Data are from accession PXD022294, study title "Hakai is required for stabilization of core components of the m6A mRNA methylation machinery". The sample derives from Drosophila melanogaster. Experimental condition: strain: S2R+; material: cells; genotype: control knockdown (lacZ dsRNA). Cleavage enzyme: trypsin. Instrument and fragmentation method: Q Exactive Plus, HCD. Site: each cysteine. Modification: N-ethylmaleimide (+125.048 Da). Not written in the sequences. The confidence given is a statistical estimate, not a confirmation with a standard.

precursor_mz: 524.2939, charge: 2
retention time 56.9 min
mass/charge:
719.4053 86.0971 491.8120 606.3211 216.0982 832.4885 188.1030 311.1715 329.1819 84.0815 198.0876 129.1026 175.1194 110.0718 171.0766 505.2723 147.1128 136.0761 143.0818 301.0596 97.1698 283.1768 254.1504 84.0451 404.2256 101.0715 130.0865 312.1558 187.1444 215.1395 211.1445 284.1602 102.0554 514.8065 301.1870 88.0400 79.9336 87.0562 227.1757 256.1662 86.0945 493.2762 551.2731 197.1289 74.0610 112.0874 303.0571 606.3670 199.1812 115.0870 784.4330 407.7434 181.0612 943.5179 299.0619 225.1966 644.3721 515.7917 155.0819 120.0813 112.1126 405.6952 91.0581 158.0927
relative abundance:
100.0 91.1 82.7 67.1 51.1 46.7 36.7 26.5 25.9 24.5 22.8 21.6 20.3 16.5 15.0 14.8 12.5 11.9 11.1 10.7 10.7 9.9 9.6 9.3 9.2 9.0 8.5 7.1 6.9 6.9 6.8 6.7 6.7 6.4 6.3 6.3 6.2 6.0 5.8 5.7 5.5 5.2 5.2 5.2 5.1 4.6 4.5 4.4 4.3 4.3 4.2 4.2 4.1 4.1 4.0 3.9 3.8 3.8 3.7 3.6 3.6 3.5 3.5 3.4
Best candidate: NTILTTTQR (0.99)
Precursor error: +1.2 ppm | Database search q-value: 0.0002 | Protein match: Muscle-specific protein 300 kDa, isoform G (Msp300, M9MRJ4) | Organism: Drosophila melanogaster
Matched peaks:
imm(T): 74.0610
imm(Q-NH3): 84.0451
imm(L/I): 86.0971
a1+: 87.0562
imm(Q): 101.0715
imm(R-NH3): 112.0874
y1-NH3+: 158.0927
y1+: 175.1194
int. TI-CO: 187.1444
a2+: 188.1030
int. TI-H2O: 197.1289
b2-H2O+: 198.0876
int. IL-CO: 199.1812
int. TI: 215.1395
b2+: 216.0982
int. IL: 227.1757
a3+: 301.1870
b3-H2O+: 311.1715
b3-NH3+: 312.1558
b3+: 329.1819
y3+: 404.2256
y7-H2O++: 407.7434
y4+: 505.2723
y5+: 606.3211
y6+: 719.4053
y7+: 832.4885